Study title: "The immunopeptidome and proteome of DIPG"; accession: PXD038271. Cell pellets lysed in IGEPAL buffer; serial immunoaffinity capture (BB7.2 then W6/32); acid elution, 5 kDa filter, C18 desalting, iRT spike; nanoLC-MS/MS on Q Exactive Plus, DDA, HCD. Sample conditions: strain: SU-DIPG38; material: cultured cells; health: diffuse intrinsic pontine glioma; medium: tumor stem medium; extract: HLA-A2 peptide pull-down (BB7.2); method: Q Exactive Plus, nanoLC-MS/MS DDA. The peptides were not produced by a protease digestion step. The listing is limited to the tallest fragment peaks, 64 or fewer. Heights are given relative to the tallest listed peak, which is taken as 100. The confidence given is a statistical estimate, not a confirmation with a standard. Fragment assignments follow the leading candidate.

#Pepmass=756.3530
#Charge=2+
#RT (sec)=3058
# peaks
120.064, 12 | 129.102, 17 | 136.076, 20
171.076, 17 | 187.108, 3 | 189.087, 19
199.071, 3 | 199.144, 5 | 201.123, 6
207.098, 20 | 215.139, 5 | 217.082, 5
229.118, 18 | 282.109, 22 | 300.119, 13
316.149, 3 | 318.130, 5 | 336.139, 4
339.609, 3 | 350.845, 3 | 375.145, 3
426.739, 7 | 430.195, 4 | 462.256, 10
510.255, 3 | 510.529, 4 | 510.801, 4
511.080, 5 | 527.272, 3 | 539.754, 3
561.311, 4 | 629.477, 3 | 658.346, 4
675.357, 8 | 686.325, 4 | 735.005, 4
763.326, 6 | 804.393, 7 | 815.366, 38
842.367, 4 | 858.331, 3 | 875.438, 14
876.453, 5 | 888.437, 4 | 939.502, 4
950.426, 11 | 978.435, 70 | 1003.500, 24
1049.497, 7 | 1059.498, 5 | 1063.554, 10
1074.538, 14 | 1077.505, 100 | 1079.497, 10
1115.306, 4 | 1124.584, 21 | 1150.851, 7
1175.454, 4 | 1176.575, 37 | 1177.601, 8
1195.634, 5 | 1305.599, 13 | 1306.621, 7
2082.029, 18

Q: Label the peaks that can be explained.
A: y1 +T (120.064) | y2 +S (207.098) | y3 +E (336.139) | b7 (686.325) | b8 +E (815.366) | b9 +Y (978.435) | b10 +V (1077.505) | b11 +V (1176.575) | b12 +E (1305.599) | y2-H2O (189.087) | y3-H2O (318.130) | b10-H2O (1059.498) | internal ES-H2O (199.071) | internal VV (199.144) | internal VE-CO (201.123) | internal ES (217.082) | internal VE (229.118) | internal VES (316.149) | imm(Y) (136.076)

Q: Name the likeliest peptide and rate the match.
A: KWGDAGAEYVVEST (0.99)